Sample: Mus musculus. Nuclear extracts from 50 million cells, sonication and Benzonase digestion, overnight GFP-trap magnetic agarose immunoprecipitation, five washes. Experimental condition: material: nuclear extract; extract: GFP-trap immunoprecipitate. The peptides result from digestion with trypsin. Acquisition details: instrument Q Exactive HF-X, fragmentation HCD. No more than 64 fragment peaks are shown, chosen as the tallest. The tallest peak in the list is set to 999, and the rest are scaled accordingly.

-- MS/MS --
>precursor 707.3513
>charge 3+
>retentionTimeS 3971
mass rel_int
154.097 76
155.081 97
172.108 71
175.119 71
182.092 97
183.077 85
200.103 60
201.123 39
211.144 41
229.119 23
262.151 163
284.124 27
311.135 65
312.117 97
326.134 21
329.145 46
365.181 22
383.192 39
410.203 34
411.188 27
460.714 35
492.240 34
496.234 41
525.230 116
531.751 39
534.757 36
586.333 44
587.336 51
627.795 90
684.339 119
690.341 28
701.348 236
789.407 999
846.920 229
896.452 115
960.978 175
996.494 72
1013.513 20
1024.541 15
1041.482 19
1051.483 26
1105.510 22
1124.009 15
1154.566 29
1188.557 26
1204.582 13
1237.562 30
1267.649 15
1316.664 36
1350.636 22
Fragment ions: 175.119: y1 +R; 262.151: y2 +S; 492.240: y4 +TE; 534.757: y8^2; 627.795: y9^2 +W; 684.339: y10^2 +L; 789.407: y12^2 +PI; 846.920: y13^2 +D; 896.452: y14^2 +V; 960.978: y15^2 +E; 996.494: y16^2 +A; 200.103: b2 +QA; 329.145: b3 +E; 1051.483: y8-NH3; 1237.562: y9-NH3; 1350.636: y10-NH3; 182.092: b2-H2O; 183.077: b2-NH3; 311.135: b3-H2O; 312.117: b3-NH3; 410.203: b4-H2O; 411.188: b4-NH3; 525.230: b5-H2O; 172.108: a2; 701.348: parent-H2O^3; 201.123: int(EV-CO); 211.144: int(PI); 229.119: int(EV)
Proposed peptides:
1) QAEVDPILWYRQETESR	confident, 99%
Calculated mass: 2119.0334 Da | Intensity explained: 82% | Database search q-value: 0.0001 | Neutral mass: 2119.032 Da | Order not fixed by the main ion series: P6-I7, Y10-E13, T14-E15